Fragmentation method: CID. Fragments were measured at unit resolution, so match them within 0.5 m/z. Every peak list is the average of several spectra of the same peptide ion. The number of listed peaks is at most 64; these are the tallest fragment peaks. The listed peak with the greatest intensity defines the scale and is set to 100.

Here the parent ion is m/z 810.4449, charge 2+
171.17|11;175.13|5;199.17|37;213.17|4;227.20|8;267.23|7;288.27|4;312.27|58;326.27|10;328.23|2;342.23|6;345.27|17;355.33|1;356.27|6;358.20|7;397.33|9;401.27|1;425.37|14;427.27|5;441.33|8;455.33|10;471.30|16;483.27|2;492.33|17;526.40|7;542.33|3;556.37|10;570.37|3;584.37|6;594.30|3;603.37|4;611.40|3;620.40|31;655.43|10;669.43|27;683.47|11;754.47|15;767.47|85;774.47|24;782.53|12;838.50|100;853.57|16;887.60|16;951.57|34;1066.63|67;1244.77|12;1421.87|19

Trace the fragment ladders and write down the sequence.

For precursor m/z 810.4449 and charge 2+: neutral mass 1618.875 Da.

y series, read from the C-terminus, beginning at water plus a proton (19.018):
y1 175.13: +156.11 = R
y2 288.27: +113.14 = L/I
y3 345.27: +57.00 = G
y4 492.33: +147.06 = tentatively F, or M(+15.99)
y5 620.40: +128.07 = K/Q
y6 767.47: +147.07 = F
y7 838.50: +71.03 = A
y8 951.57: +113.07 = L/I
y9 1066.63: +115.06 = D
y? 1421.87: +355.24 = unidentified residues
From the last y ion to the intact peptide (MH+): 198.01 = a gap that may be P + T, or V + V (this step gives no order)

b ladder, read from the N-terminal end, beginning with a proton (1.007):
b2 199.17: +198.16 = a gap that may be P + T, or V + V (this step gives no order)
b3 312.27: +113.10 = L/I
b4 425.37: +113.10 = L/I
b6 669.43: +244.06 = a gap that may be D + E, or F + P, or L/I + M, or M(+15.99) + P (this step gives no order)
b7 782.53: +113.10 = L/I
b8 853.57: +71.04 = A

Between the cleavages of b 425.37 and y 1066.63, by the precursor mass: 128.89 = E

Sequence with mass gaps: <198.16>LLEDLAF(K/Q)<147.06>GLR. Any L could be I.

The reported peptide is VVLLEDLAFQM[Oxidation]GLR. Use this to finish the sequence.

198.16 Da is VV, whose residues add up to 198.137.
147.06 Da is M[Oxidation], whose residues add up to 147.035.
Total: 1618.875 Da calculated, 1618.875 Da from the precursor.

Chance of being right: 99%
What each peak is: a2 (171.17), y1 (175.13), b2 (199.17), y2 (288.27), b3 (312.27), y3-NH3 (328.23), y3 (345.27), a4 (397.33), b4 (425.37), y4 (492.33), a5 (526.40), y5-NH3 (603.37), y5 (620.40), b6 (669.43), a7 (754.47), y6 (767.47), b7 (782.53), y7 (838.50), b8 (853.57), y8 (951.57), y9 (1066.63), y12 (1421.87)